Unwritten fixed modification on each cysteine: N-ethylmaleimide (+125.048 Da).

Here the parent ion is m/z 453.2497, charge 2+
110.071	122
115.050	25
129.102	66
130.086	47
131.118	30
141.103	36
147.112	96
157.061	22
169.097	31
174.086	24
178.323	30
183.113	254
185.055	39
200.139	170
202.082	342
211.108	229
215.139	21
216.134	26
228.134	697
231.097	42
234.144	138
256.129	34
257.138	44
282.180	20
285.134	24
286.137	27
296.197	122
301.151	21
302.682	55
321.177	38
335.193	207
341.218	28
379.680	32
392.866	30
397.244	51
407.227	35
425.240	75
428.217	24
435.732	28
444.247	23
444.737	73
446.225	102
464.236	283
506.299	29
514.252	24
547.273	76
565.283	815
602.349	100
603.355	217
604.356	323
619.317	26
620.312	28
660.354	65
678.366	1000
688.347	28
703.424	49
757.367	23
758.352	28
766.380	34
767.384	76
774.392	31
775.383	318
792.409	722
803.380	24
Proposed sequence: LNITETSK
Certainty: 99%
Mods: none
Intensity explained: 68%
Backbone bonds with an ion: 7 of 7
Stretches of unproven order: none
Annotation: 129.10 -> y1-H2O; 130.09 -> y1-NH3; 147.11 -> y1; 200.14 -> a2; 211.11 -> b2-NH3; 215.14 -> int(IT); 216.13 -> y2-H2O; 228.13 -> b2; 231.10 -> int(TE); 234.14 -> y2; 335.19 -> y3; 341.22 -> b3; 425.24 -> b4-NH3; 444.25 -> precursor-H2O^2; 444.74 -> precursor-NH3^2; 446.23 -> y4-H2O; 464.24 -> y4; 547.27 -> y5-H2O; 565.28 -> y5; 660.35 -> y6-H2O; 678.37 -> y6; 774.39 -> y7-H2O; 775.38 -> y7-NH3; 792.41 -> y7

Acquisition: Species in the dataset: Yarrowia lipolytica and Rhodotorula toruloides. Conditions of this sample: strain: IFO0880; material: cells; method: label-free data-dependent acquisition, Orbitrap Fusion Lumos. The proteins had been digested by trypsin. Fragmentation method: HCD.